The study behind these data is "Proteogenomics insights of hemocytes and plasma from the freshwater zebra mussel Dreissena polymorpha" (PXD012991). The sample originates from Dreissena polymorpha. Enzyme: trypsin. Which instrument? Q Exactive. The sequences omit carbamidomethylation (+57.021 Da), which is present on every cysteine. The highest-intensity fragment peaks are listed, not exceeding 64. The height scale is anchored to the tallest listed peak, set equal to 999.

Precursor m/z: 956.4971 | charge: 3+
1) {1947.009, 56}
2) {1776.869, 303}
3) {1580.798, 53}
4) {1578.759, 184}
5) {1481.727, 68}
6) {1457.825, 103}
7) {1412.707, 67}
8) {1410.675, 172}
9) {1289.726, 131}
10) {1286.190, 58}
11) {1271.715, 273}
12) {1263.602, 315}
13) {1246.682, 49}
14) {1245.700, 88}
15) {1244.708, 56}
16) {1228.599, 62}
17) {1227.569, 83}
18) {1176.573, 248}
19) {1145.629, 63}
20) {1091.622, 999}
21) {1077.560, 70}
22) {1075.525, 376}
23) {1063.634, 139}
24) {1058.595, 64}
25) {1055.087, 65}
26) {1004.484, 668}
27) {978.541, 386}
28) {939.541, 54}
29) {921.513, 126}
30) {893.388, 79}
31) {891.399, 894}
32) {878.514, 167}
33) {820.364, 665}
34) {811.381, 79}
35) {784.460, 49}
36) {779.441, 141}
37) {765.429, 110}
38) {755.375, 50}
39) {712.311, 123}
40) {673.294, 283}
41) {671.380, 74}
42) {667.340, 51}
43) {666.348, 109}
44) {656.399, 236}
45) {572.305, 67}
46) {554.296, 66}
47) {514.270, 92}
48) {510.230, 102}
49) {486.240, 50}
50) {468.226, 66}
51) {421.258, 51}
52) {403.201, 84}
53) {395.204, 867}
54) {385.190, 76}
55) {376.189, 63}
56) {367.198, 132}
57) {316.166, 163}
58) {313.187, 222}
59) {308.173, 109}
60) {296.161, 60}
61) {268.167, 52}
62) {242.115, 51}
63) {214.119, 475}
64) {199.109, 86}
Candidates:
1) NVVSTAVLHGIPTPAFSTALAFYDGYR, confident
Modified residues: none
Theoretical neutral mass: 2866.4654 Da
Precursor mass error: +1.4 ppm
Share of listed intensity explained: 79%
Backbone bonds with an ion: 19 of 26
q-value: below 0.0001
Source protein: 6-phosphogluconate dehydrogenase, decarboxylating (DPMN_119591, A0A9D4GMA0)
Observed mass: 2866.469 Da
Order not shown by the fragments: N1-V2, S4-A6, P12-T13, P14-A15, G25-R27
Identified fragments: int. PT (199.109) | b(2) (214.119) | int. GIP (268.167) | b(3)-NH3 (296.161) | int. LHG (308.173) | b(3) (313.187) | int. PAF (316.166) | int. PTPA (367.198) | y(3) (395.204) | int. PAFS (403.201) | int. AVLH (421.258) | y(4) (510.230) | int. PTPAF (514.270) | b(6)-H2O (554.296) | b(6) (572.305) | b(7) (671.380) | y(5) (673.294) | b(8) (784.460) | y(6) (820.364) | y(7) (891.399) | b(9) (921.513) | b(10) (978.541) | y(8) (1004.484) | a(11) (1063.634) | y(9) (1075.525) | b(11) (1091.622) | y(10) (1176.573) | y(11) (1263.602) | b(13)-H2O (1271.715) | b(13) (1289.726) | y(12) (1410.675) | b(15) (1457.825) | y(14) (1578.759) | y(16) (1776.869)